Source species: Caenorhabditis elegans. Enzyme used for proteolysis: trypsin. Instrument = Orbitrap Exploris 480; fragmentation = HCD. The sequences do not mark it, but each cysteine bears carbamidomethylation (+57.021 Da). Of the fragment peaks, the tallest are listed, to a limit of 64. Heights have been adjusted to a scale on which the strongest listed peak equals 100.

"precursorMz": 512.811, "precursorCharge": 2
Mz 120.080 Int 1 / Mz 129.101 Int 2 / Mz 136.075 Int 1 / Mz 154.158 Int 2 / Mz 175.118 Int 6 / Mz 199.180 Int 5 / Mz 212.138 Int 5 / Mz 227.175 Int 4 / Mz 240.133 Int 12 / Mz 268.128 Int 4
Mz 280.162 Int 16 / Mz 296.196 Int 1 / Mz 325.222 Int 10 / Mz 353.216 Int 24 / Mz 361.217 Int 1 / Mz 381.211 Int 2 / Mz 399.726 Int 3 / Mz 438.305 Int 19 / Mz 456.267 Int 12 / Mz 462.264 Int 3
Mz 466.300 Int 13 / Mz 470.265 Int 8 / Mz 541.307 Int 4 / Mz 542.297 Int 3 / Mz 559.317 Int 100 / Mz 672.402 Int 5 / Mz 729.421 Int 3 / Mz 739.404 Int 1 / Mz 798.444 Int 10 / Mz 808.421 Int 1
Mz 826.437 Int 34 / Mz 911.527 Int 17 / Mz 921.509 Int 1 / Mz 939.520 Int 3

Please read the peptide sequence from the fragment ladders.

A neutral mass of 1023.607 Da follows from the precursor at m/z 512.811 with charge 2+.

y series, read from the C-terminus, starting from water plus a proton (19.018):
y1 175.118: +156.100 = R
y 361.217: +186.099 = tentatively W, or S + V, order unknown
y 462.264: +101.047 = T
y 559.317: +97.053 = P
y 672.402: +113.085 = L/I
y 729.421: +57.019 = G
y 798.444: +69.023 = S(-18.01)
y 911.527: +113.083 = L/I
Beyond the last y ion, up to the whole peptide (MH+): 113.09 = L/I

Reading from the N-terminal end, the b series starts at a proton (1.007):
b2 227.175: +226.168 = possibly L/I + L/I
b3 296.196: +69.021 = S(-18.01)
b4 353.216: +57.020 = G
b5 466.300: +113.084 = L/I

Together the steps give LLS[-18.0106]GLPT<186.099>R, with each open stretch written as its mass. I and L are not distinguished.

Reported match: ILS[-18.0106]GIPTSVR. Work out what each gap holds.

186.099: SV, 186.100 by calculation
Peptide mass: 1023.608 Da (calculated).

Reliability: 0.90
Peak labels: 175.118 (y1), 361.217 (y3), 462.264 (y4), 559.317 (y5), 280.162 (y5(2+)), 672.402 (y6), 729.421 (y7), 798.444 (y8), 399.726 (y8(2+)), 911.527 (y9), 456.267 (y9(2+)), 227.175 (b2), 296.196 (b3), 353.216 (b4), 466.300 (b5), 541.307 (y5-H2O), 199.180 (a2), 325.222 (a4), 438.305 (a5), 240.133 (internal LS[-18.0106]G)